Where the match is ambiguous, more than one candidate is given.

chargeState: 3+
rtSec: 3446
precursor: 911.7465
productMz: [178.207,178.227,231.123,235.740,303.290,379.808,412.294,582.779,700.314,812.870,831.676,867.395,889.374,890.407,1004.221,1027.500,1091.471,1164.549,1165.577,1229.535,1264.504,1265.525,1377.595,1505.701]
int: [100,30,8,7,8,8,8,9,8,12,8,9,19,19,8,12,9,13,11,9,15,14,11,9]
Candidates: {"C[+57.0215]SLRPC[+57.0215]DYPDIKHGGLYYESM[+15.9949]R": 0.60}
Observed mass: 2732.218 Da
Peak assignments:
b13-H2O++	812.87
b7+	889.37
y9+	1091.47
y10-CH4SO+	1164.55
b10+	1264.50
b11+	1377.60
b12+	1505.70

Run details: In terms of species, the sample is from Macaca mulatta. Conditions of this sample: material: depleted plasma; health: cortical injury of primary motor cortex; time: 14 days after injury (before second infusion). The protease here was trypsin. The measurements used Orbitrap Fusion Lumos as the mass spectrometer and HCD for fragmentation.